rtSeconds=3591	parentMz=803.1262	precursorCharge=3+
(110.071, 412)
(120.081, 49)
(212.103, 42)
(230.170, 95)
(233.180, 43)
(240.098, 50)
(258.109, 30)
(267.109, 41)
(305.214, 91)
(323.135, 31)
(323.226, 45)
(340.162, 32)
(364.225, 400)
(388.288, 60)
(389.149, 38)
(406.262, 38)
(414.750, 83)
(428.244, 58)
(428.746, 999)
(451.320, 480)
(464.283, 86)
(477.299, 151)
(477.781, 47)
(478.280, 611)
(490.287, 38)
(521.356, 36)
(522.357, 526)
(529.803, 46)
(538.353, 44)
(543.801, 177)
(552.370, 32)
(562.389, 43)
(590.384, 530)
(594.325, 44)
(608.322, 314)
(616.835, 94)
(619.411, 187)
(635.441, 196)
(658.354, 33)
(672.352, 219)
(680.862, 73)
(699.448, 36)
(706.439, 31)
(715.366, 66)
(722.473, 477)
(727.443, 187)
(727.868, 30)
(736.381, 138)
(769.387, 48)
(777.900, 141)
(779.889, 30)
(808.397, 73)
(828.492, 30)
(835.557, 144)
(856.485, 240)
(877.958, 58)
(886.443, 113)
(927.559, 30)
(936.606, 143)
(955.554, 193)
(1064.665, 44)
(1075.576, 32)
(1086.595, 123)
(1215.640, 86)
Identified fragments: 451.320 -> y1 | 522.357 -> y2 | 635.441 -> y3 | 722.473 -> y4 | 835.557 -> y5 | 936.606 -> y6 | 1064.665 -> y7 | 406.262 -> b1 | 477.299 -> b2 | 590.384 -> b3 | 727.443 -> b4 | 364.225 -> b4²⁺ | 856.485 -> b5 | 428.746 -> b5²⁺ | 955.554 -> b6 | 478.280 -> b6²⁺ | 1086.595 -> b7 | 543.801 -> b7²⁺ | 1215.640 -> b8 | 608.322 -> b8²⁺ | 672.352 -> b9²⁺ | 736.381 -> b10²⁺ | 727.868 -> b10-NH3²⁺ | 777.900 -> b11-H2O²⁺ | 877.958 -> b13-H2O²⁺ | 562.389 -> a3 | 699.448 -> a4 | 828.492 -> a5 | 927.559 -> a6 | 240.098 -> internal EQ-H2O | 258.109 -> internal EQ | 267.109 -> internal HE | 389.149 -> internal MEQ | 110.071 -> immonium H | 305.214 -> intact tag
Candidates, best first:
- (tmtpro)-TAIHEVMEQQTISIAK(tmtpro), probability 99%
Mods: a TMTpro tag on the N-terminus and a TMTpro tag on K16 | Calculated mass: 2406.3438 Da | Precursor error: +5.4 ppm | Intensity explained: 81% | Bonds covered: 15 of 15 | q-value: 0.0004 | Protein match: DNA replication licensing factor MCM7 (MCM7, P33993) | Taxon: Homo sapiens

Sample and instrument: The specimen is from Homo sapiens. The sample: strain: HEC-50B; material: cells; time: 12 days culture; extract: phosphopeptides (Fe-NTA enrichment); mixed conditions: wild type and MAPK14 knockout, 2D monolayer and 3D spheroid; fraction: 2. Cleavage enzyme: trypsin. Mass spectrometer: Orbitrap Exploris 480. Fragmentation method: HCD.